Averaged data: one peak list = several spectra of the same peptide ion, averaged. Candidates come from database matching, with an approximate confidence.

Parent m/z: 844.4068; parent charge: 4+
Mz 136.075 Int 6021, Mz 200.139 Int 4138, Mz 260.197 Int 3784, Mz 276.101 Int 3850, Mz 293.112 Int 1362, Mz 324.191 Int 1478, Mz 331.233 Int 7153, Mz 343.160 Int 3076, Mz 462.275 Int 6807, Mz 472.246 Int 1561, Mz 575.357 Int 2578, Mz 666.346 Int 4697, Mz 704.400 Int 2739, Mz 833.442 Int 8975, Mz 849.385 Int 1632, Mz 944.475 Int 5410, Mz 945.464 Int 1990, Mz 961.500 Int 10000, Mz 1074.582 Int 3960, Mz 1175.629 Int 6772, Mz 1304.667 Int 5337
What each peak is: immonium Y = 136.075, a2 = 200.139, y2 = 260.197, internal-M[Oxidation]Q = 276.101, internal-YE = 293.112, b3-NH3 = 324.191, y3 = 331.233, internal-LDN = 343.160, y4 = 462.275, y8-H2O²⁺ = 472.246, y5 = 575.357, b6-NH3 = 666.346, y6 = 704.400, y7 = 833.442, y8-NH3 = 944.475, y8-NH3 M+1 = 945.464, y8 = 961.500, y9 = 1074.582, y10 = 1175.629, y11 = 1304.667
Call: QVLDNLTM[Oxidation]EKSDLEM[Oxidation]QYETLQEELMALK
Confidence: 0.90
Molecular formula: C143H236N34O53S3 | Calculated monoisotopic mass: 3373.5979 Da | Explained intensity: 98% | Protein's organism: Homo sapiens

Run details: The specimen is from Homo sapiens. Fragmentation by HCD.